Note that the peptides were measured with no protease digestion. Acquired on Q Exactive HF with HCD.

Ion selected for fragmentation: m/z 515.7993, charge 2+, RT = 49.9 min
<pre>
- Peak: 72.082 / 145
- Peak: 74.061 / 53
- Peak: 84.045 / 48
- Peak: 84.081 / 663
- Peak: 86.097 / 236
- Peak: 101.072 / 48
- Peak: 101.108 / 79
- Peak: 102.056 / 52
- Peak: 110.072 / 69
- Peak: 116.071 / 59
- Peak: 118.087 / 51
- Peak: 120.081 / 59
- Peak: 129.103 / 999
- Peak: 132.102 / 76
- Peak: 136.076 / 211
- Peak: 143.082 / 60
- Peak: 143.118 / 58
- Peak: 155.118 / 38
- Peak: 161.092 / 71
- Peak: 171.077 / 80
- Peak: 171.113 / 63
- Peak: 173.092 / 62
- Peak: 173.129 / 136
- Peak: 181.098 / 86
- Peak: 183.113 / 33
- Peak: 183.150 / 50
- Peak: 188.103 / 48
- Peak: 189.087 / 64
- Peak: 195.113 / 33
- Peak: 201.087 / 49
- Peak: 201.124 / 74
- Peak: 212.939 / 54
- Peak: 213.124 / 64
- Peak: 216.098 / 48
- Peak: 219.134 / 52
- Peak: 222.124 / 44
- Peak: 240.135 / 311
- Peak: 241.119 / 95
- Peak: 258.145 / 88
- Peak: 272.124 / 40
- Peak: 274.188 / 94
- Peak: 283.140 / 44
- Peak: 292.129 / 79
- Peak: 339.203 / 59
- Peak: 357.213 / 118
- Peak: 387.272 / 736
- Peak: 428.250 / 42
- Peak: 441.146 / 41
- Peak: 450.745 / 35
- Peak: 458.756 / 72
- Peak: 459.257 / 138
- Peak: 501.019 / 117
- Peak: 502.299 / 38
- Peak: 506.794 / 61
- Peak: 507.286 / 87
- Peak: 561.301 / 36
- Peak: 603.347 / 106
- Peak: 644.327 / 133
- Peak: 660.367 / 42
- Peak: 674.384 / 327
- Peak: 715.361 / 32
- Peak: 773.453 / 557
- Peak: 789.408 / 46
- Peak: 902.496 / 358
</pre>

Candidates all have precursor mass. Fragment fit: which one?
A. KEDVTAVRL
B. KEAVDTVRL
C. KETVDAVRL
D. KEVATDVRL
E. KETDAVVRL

KEVATDVRL (D). Tally of matched b and y ions: 6 for A, 8 for B, 6 for C, 11 for D and 6 for E.

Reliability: 0.99
Assignments: 72.082 (immonium V); 74.061 (immonium T); 84.045 (immonium E-H2O); 84.081 (immonium K-NH3); 86.097 (immonium L/I); 101.108 (a1); 102.056 (immonium E); 132.102 (y1); 143.118 (internal VA-CO); 171.113 (internal VA); 173.092 (internal AT); 240.135 (b2-H2O); 241.119 (b2-NH3); 258.145 (b2); 339.203 (b3-H2O); 357.213 (b3); 387.272 (y3); 428.250 (b4); 502.299 (y4); 506.794 (precursor-H2O^2); 507.286 (precursor-NH3^2); 603.347 (y5); 644.327 (b6); 674.384 (y6); 773.453 (y7); 902.496 (y8)